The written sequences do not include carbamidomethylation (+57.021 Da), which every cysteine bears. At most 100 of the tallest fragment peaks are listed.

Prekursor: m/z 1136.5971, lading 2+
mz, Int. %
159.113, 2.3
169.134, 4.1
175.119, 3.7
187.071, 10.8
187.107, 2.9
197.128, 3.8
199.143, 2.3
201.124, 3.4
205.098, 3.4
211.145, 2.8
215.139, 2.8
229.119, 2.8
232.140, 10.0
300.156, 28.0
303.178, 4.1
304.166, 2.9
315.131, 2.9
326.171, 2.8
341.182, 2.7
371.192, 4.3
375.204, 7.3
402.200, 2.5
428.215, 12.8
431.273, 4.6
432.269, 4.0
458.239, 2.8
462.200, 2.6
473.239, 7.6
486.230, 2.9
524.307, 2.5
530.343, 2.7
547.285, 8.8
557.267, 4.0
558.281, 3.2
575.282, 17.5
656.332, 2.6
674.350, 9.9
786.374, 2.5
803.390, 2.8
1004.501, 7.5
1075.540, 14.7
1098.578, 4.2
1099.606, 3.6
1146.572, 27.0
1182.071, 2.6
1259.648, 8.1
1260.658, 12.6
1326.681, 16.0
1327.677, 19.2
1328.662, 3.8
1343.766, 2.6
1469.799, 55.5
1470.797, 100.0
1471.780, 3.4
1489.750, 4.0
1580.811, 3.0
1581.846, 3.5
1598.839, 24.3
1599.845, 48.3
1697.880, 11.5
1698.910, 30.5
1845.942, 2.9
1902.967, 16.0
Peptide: DALAGFVEPLIAASEEEVKAGR
Probability correct: 0.99
Modified residues: none
Cleavages seen: 16 of 21
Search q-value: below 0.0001
Neutral mass: 2271.180 Da
Residues the ladder does not order: D1-A2, P9-L10, S14-E17
Matched peaks: 175.119 y1 +R | 232.140 y2 +G | 303.178 y3 +A | 431.273 y4 +K | 530.343 y5 +V | 1004.501 y9 | 1075.540 y10 +A | 1146.572 y11 +A | 1259.648 y12 +I | 1469.799 y14 +PL | 1598.839 y15 +E | 187.071 b2 +DA | 300.156 b3 +L | 371.192 b4 +A | 428.215 b5 +G | 575.282 b6 +F | 674.350 b7 +V | 803.390 b8 +E | 1580.811 y15-H2O | 557.267 b6-H2O | 656.332 b7-H2O | 547.285 a6 | 201.124 VE-CO internal | 205.098 GF internal | 211.145 PL internal | 229.119 VE internal | 304.166 GFV internal | 326.171 VEP internal | 375.204 AGFV internal | 473.239 FVEP internal | 1260.658 y12+i

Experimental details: organism=Microbacterium sp. Protease: trypsin. Instrument: Q Exactive HF.